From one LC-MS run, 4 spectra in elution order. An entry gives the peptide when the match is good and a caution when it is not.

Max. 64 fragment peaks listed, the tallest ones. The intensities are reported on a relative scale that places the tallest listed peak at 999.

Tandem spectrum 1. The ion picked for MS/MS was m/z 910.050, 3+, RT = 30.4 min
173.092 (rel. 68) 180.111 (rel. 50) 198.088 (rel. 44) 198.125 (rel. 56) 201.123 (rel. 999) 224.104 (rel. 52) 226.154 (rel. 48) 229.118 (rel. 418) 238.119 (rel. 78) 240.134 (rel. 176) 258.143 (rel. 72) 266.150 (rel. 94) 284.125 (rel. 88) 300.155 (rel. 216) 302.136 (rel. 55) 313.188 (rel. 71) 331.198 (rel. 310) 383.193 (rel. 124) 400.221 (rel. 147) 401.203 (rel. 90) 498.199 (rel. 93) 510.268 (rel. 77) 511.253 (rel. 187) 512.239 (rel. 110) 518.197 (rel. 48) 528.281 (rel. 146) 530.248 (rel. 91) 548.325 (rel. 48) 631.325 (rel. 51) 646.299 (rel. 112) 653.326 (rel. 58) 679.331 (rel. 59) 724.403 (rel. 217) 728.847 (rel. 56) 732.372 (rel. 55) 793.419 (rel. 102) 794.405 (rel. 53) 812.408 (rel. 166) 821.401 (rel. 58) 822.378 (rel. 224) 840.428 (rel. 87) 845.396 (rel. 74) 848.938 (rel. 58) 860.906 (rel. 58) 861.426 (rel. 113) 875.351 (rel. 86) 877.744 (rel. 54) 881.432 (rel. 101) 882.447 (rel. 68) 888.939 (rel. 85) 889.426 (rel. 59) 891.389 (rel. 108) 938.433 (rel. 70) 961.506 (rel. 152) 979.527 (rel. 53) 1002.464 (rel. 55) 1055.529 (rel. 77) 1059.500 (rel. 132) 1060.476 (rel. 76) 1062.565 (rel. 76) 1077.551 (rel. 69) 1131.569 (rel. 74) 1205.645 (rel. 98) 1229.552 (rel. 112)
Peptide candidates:
1) DIATEKPGS(+79.97)PVKST(+79.97)PAS(+79.97)PVQS(+79.97)PSK (weak, 55%)
2) DIATEKPGS(+79.97)PVKS(+79.97)TPAS(+79.97)PVQS(+79.97)PSK (very weak, 35%)
Fragment annotation (top candidate):
173.092 (rel. 68)(int. AT) 180.111 (rel. 50)(?) 198.088 (rel. 44)(?) 198.125 (rel. 56)(?) 201.123 (rel. 999)(a_2) 224.104 (rel. 52)(?) 226.154 (rel. 48)(int. KP) 229.118 (rel. 418)(b_2) 238.119 (rel. 78)(?) 240.134 (rel. 176)(int. EK-H2O) 258.143 (rel. 72)(int. EK) 266.150 (rel. 94)(?) 284.125 (rel. 88)(int. ATE-H2O) 300.155 (rel. 216)(b_3) 302.136 (rel. 55)(int. ATE) 313.188 (rel. 71)(y_3-H2O) 331.198 (rel. 310)(y_3) 383.193 (rel. 124)(b_4-H2O) 400.221 (rel. 147)(y_4-H3PO4) 401.203 (rel. 90)(b_4) 498.199 (rel. 93)(y_4) 510.268 (rel. 77)(?) 511.253 (rel. 187)(?) 512.239 (rel. 110)(b_5-H2O) 518.197 (rel. 48)(int. PGS(+79.97)PV) 528.281 (rel. 146)(y_5-H3PO4) 530.248 (rel. 91)(b_5) 548.325 (rel. 48)(?) 631.325 (rel. 51)(?) 646.299 (rel. 112)(int. PGS(+79.97)PVK) 653.326 (rel. 58)(?) 679.331 (rel. 59)(?) 724.403 (rel. 217)(y_7-H3PO4) 728.847 (rel. 56)(?) 732.372 (rel. 55)(?) 793.419 (rel. 102)(?) 794.405 (rel. 53)(b_8-H2O) 812.408 (rel. 166)(b_8) 821.401 (rel. 58)(b_16-H3PO4^2) 822.378 (rel. 224)(y_7) 840.428 (rel. 87)(?) 845.396 (rel. 74)(?) 848.938 (rel. 58)(?) 860.906 (rel. 58)(?) 861.426 (rel. 113)(?) 875.351 (rel. 86)(?) 877.744 (rel. 54)(?) 881.432 (rel. 101)(b_9-H3PO4) 882.447 (rel. 68)(?) 888.939 (rel. 85)(?) 889.426 (rel. 59)(?) 891.389 (rel. 108)(y_8-H3PO4) 938.433 (rel. 70)(?) 961.506 (rel. 152)(?) 979.527 (rel. 53)(?) 1002.464 (rel. 55)(?) 1055.529 (rel. 77)(?) 1059.500 (rel. 132)(y_10-H3PO4) 1060.476 (rel. 76)(?) 1062.565 (rel. 76)(?) 1077.551 (rel. 69)(b_11-H3PO4) 1131.569 (rel. 74)(?) 1205.645 (rel. 98)(b_12-H3PO4) 1229.552 (rel. 112)(?)

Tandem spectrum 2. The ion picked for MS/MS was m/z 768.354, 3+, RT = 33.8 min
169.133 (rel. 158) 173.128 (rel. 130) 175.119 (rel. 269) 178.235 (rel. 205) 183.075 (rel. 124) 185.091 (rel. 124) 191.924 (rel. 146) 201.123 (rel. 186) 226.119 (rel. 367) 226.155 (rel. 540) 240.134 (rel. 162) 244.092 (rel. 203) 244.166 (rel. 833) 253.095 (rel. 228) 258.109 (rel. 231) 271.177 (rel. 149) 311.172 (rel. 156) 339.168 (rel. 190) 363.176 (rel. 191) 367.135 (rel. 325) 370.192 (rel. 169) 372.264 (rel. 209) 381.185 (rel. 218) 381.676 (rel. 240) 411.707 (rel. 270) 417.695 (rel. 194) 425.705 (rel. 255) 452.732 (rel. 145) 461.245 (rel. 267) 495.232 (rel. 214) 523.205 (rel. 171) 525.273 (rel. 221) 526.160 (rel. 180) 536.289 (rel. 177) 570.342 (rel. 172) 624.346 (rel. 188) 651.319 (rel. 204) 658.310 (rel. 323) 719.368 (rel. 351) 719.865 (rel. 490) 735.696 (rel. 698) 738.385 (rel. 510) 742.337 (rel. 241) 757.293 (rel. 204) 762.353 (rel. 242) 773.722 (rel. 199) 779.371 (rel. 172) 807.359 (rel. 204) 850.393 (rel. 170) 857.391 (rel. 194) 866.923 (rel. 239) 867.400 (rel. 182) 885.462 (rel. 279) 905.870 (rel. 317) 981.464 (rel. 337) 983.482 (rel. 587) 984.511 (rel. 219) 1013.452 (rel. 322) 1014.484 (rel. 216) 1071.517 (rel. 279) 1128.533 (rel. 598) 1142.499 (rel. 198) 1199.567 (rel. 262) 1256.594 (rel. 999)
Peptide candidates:
1) PPSGS(+79.97)KDQAVGAGGEFGGHDKPK (weak, 60%)
2) PPS(+79.97)GSKDQAVGAGGEFGGHDKPK (weak, 40%)
Fragment annotation (top candidate):
169.133 (rel. 158)(?) 173.128 (rel. 130)(?) 175.119 (rel. 269)(?) 178.235 (rel. 205)(?) 183.075 (rel. 124)(?) 185.091 (rel. 124)(?) 191.924 (rel. 146)(?) 201.123 (rel. 186)(?) 226.119 (rel. 367)(?) 226.155 (rel. 540)(y_2-H2O) 240.134 (rel. 162)(?) 244.092 (rel. 203)(int. GGE) 244.166 (rel. 833)(y_2) 253.095 (rel. 228)(?) 258.109 (rel. 231)(?) 271.177 (rel. 149)(?) 311.172 (rel. 156)(a_4) 339.168 (rel. 190)(b_4) 363.176 (rel. 191)(?) 367.135 (rel. 325)(int. GGHD) 370.192 (rel. 169)(?) 372.264 (rel. 209)(y_3) 381.185 (rel. 218)(int. HDK) 381.676 (rel. 240)(?) 411.707 (rel. 270)(?) 417.695 (rel. 194)(?) 425.705 (rel. 255)(b_9-H3PO4^2) 452.732 (rel. 145)(?) 461.245 (rel. 267)(?) 495.232 (rel. 214)(?) 523.205 (rel. 171)(?) 525.273 (rel. 221)(?) 526.160 (rel. 180)(?) 536.289 (rel. 177)(b_6-H3PO4) 570.342 (rel. 172)(?) 624.346 (rel. 188)(y_5) 651.319 (rel. 204)(b_7-H3PO4) 658.310 (rel. 323)(?) 719.368 (rel. 351)(?) 719.865 (rel. 490)(?) 735.696 (rel. 698)(precursor-H3PO4^3) 738.385 (rel. 510)(y_7) 742.337 (rel. 241)(?) 757.293 (rel. 204)(?) 762.353 (rel. 242)(precursor-H2O^3) 773.722 (rel. 199)(?) 779.371 (rel. 172)(b_8-H3PO4) 807.359 (rel. 204)(?) 850.393 (rel. 170)(b_9-H3PO4) 857.391 (rel. 194)(?) 866.923 (rel. 239)(?) 867.400 (rel. 182)(?) 885.462 (rel. 279)(y_8) 905.870 (rel. 317)(?) 981.464 (rel. 337)(b_21-H3PO4^2) 983.482 (rel. 587)(?) 984.511 (rel. 219)(?) 1013.452 (rel. 322)(?) 1014.484 (rel. 216)(y_9) 1071.517 (rel. 279)(y_10) 1128.533 (rel. 598)(y_11) 1142.499 (rel. 198)(?) 1199.567 (rel. 262)(y_12) 1256.594 (rel. 999)(y_13)

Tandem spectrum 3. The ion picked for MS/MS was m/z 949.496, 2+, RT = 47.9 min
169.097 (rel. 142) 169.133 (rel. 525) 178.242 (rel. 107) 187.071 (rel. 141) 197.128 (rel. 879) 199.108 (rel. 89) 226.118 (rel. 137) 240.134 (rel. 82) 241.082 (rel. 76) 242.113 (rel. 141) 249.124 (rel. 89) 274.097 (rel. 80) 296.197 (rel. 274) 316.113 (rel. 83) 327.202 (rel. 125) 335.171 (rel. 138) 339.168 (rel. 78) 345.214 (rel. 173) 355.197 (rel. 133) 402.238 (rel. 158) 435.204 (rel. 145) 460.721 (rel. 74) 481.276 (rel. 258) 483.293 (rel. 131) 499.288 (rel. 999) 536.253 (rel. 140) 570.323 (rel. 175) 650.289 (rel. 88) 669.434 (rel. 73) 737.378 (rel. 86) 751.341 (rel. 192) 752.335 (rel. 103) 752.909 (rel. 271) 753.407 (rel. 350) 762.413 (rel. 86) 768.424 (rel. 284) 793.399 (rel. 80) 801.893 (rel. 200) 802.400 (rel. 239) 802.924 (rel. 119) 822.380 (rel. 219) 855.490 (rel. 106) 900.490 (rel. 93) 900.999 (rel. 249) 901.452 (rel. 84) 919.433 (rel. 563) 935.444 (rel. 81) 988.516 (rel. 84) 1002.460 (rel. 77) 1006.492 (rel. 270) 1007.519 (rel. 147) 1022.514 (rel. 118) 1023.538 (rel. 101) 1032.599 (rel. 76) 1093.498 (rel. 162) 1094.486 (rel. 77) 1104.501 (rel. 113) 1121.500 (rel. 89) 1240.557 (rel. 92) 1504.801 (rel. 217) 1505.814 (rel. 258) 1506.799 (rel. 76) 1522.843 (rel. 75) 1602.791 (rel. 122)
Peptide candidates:
1) PVVPGSLKGQS(+79.97)PTAPGPTK (strong, 85%)
Calculated mass: 1896.9710 Da | Intensity explained: 57% | Bonds covered: 7 of 18 | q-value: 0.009 | Residues whose order the peaks leave open: P1-V2, P4-S11, P12-T13, P17-K19
Fragment annotation:
169.097 (rel. 142)(int. AP) 169.133 (rel. 525)(a_2) 178.242 (rel. 107)(?) 187.071 (rel. 141)(?) 197.128 (rel. 879)(b_2) 199.108 (rel. 89)(int. PT) 226.118 (rel. 137)(int. APG) 240.134 (rel. 82)(?) 241.082 (rel. 76)(?) 242.113 (rel. 141)(int. PGS) 249.124 (rel. 89)(?) 274.097 (rel. 80)(?) 296.197 (rel. 274)(b_3) 316.113 (rel. 83)(?) 327.202 (rel. 125)(y_3-H2O) 335.171 (rel. 138)(?) 339.168 (rel. 78)(?) 345.214 (rel. 173)(y_3) 355.197 (rel. 133)(int. PGSL) 402.238 (rel. 158)(y_4) 435.204 (rel. 145)(?) 460.721 (rel. 74)(?) 481.276 (rel. 258)(y_5-H2O) 483.293 (rel. 131)(int. PGSLK) 499.288 (rel. 999)(y_5) 536.253 (rel. 140)(?) 570.323 (rel. 175)(y_6) 650.289 (rel. 88)(?) 669.434 (rel. 73)(?) 737.378 (rel. 86)(?) 751.341 (rel. 192)(?) 752.335 (rel. 103)(?) 752.909 (rel. 271)(y_16-H3PO4^2) 753.407 (rel. 350)(y_16-H3PO4^2 M+1) 762.413 (rel. 86)(?) 768.424 (rel. 284)(y_8) 793.399 (rel. 80)(?) 801.893 (rel. 200)(y_16^2) 802.400 (rel. 239)(y_16^2 M+1) 802.924 (rel. 119)(?) 822.380 (rel. 219)(?) 855.490 (rel. 106)(?) 900.490 (rel. 93)(?) 900.999 (rel. 249)(?) 901.452 (rel. 84)(?) 919.433 (rel. 563)(?) 935.444 (rel. 81)(?) 988.516 (rel. 84)(?) 1002.460 (rel. 77)(?) 1006.492 (rel. 270)(?) 1007.519 (rel. 147)(?) 1022.514 (rel. 118)(y_11-H3PO4) 1023.538 (rel. 101)(?) 1032.599 (rel. 76)(?) 1093.498 (rel. 162)(?) 1094.486 (rel. 77)(?) 1104.501 (rel. 113)(?) 1121.500 (rel. 89)(?) 1240.557 (rel. 92)(?) 1504.801 (rel. 217)(y_16-H3PO4) 1505.814 (rel. 258)(y_16-H3PO4 M+1) 1506.799 (rel. 76)(?) 1522.843 (rel. 75)(?) 1602.791 (rel. 122)(y_16)

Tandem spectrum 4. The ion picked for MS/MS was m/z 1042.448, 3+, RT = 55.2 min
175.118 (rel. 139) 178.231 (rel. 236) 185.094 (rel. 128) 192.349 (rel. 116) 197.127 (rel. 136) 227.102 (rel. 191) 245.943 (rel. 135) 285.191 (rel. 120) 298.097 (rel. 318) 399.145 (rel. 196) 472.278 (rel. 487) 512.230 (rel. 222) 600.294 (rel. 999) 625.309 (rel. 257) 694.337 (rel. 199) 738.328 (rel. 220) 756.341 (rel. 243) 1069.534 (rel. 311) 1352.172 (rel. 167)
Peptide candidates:
1) C(+57.02)HTLLSPVTEESGEEGTNSEISS(+79.97)PPAC(+57.02)R picked at isotope +1 (moderate, 70%)
2) C(+57.02)HTLLSPVTEESGEEGTNSEIS(+79.97)SPPAC(+57.02)R picked at isotope +1 (very weak, 15%)
Fragment annotation (top candidate):
175.118 (rel. 139)(y_1) 178.231 (rel. 236)(?) 185.094 (rel. 128)(int. SP) 192.349 (rel. 116)(?) 197.127 (rel. 136)(int. PV) 227.102 (rel. 191)(?) 245.943 (rel. 135)(?) 285.191 (rel. 120)(?) 298.097 (rel. 318)(b_2) 399.145 (rel. 196)(b_3) 472.278 (rel. 487)(?) 512.230 (rel. 222)(b_4) 600.294 (rel. 999)(y_5) 625.309 (rel. 257)(b_5) 694.337 (rel. 199)(b_6-H2O) 738.328 (rel. 220)(?) 756.341 (rel. 243)(y_7-H3PO4) 1069.534 (rel. 311)(?) 1352.172 (rel. 167)(?)

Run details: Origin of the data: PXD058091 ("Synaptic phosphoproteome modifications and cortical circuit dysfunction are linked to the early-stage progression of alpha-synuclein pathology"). Sample species: Mus musculus. Sample details: strain: C57; material: sensorimotor cortex homogenate; treatment: alpha-synuclein preformed fibrils; time: 3 months post-injection; extract: phosphopeptide enrichment (PolyMAC). Enzymatic digestion was performed using trypsin. Recorded with HCD fragmentation (instrument: Orbitrap Fusion Lumos).